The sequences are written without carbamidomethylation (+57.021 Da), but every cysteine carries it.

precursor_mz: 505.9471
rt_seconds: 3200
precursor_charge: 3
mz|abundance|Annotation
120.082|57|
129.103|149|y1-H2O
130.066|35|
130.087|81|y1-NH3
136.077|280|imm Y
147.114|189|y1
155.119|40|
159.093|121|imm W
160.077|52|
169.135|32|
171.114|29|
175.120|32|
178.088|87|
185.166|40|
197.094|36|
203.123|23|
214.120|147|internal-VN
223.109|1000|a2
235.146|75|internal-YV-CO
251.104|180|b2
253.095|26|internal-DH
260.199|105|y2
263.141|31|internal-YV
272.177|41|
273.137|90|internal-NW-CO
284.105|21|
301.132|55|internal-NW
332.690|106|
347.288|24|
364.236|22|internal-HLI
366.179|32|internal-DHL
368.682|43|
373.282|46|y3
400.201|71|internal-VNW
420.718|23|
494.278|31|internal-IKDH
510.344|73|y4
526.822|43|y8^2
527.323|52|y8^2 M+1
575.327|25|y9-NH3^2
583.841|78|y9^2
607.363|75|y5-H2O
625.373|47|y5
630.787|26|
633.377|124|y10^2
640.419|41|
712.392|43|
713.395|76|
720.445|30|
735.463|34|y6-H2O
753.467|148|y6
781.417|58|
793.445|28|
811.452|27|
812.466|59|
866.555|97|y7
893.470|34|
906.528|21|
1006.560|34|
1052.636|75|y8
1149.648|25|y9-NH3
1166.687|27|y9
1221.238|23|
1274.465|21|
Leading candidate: SYVNWIKDHLIK (secure, 99%)
Molecular formula: C72H110N18O18
Calculated mass: 1514.8245 Da
Backbone bonds with an ion: 10 of 11
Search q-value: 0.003
Measured neutral mass: 1514.819 Da
Residues whose order the peaks leave open: S1-Y2

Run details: For digestion, trypsin was used. Spectra were acquired by HCD fragmentation; the instrument was Orbitrap Exploris 480.